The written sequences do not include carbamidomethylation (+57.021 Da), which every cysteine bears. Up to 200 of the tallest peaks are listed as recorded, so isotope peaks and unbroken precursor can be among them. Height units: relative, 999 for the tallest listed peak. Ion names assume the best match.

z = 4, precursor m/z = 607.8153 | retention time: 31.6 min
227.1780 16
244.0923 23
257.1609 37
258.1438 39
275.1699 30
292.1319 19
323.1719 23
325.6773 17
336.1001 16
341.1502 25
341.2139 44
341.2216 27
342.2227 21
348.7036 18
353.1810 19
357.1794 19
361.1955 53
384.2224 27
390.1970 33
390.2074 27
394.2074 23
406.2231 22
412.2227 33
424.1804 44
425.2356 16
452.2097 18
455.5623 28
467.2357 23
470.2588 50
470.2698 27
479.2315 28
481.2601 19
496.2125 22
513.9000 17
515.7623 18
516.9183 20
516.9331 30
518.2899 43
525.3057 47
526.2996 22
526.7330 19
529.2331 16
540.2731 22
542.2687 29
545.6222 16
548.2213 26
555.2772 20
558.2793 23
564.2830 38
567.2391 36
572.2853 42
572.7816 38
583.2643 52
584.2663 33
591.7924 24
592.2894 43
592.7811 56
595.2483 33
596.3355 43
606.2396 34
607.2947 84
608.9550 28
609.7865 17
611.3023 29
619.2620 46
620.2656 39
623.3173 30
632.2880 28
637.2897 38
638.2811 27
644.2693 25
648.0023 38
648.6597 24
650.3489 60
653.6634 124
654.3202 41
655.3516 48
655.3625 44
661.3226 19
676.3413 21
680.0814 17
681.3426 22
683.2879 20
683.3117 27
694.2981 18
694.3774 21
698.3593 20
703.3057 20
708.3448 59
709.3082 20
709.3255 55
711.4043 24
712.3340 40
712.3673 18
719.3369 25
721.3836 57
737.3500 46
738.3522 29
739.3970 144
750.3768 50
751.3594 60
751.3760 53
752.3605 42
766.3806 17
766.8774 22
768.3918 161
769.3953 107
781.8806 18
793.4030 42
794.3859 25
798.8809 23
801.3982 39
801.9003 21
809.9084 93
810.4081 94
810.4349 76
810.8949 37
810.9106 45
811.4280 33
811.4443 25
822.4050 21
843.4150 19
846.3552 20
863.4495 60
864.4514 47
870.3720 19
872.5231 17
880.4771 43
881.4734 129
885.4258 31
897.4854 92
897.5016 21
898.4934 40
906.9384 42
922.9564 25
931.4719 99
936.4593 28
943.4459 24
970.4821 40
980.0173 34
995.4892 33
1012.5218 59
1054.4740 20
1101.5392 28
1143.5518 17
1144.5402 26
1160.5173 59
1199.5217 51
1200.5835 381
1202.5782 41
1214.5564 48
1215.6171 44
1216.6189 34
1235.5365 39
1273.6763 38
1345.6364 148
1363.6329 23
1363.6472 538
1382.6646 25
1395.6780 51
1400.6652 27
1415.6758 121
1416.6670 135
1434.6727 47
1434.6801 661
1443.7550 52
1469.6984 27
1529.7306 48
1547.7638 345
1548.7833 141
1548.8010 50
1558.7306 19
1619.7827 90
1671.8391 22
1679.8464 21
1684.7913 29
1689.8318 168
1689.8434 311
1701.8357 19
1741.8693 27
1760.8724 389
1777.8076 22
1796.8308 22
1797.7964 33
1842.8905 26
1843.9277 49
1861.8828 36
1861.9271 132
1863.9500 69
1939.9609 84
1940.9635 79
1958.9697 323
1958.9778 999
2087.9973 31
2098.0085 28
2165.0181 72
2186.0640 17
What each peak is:
y2: 275.1699
y3: 390.1970
y4: 518.2899
y5: 655.3516
y7: 897.4854
y8: 1012.5218
y9: 1143.5518
y9^2+: 572.2853
y10: 1200.5835
y11: 1363.6472
y12: 1434.6801
y13: 1547.7638
y14^2+: 809.9084
y14^3+: 540.2731
y15: 1689.8434
y16: 1760.8724
y17: 1861.9271
y17^2+: 931.4719
y18: 1958.9778
y18^3+: 653.6634
y19: 2087.9973
y20^2+: 1101.5392
b2: 227.1780
b3: 341.2139
b4: 470.2588
b7: 739.3970
b8: 810.4349
b9: 881.4734
y2-H2O: 257.1609
y2-NH3: 258.1438
y6-H2O: 751.3760
y7-NH3: 880.4771
y8-NH3: 995.4892
y10-H2O^2+: 591.7924
y10-NH3^2+: 592.2894
y11-H2O: 1345.6364
y12-H2O: 1416.6670
y12-NH3^2+: 709.3255
y13-H2O: 1529.7306
y14-NH3^2+: 801.3982
y15-H2O: 1671.8391
y17-H2O: 1843.9277
y17-NH3^2+: 922.9564
b6-H2O: 650.3489
b7-H2O: 721.3836
b8-NH3: 793.4030
b9-H2O: 863.4495
a7: 711.4043
int(NE): 244.0923
int(AYG): 292.1319
int(INE): 357.1794
int(PTAAAL): 525.3057
y9^2+ isotope: 572.7816
y14-NH3^2+ isotope: 801.9003
y14^2+ isotope: 810.4081
y14^2+ 2nd isotope: 810.9106
b9-H2O isotope: 864.4514
y7 isotope: 898.4934
Sequence: IINEPTAAALAYGMDKNHKDQK (0.99)
Theoretical neutral mass: 2427.2216 Da; Mass error: +4.3 ppm; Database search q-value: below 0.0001; Species: Chryseobacterium nematophagum; Stretches of unproven order: K16-N17, Q21-K22

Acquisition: Sample species: Chryseobacterium nematophagum. Recorded for this sample: material: culture supernatant (secreted proteins); time: overnight culture; extract: TCA precipitation. Protease: trypsin. Acquisition instrument: timsTOF HT.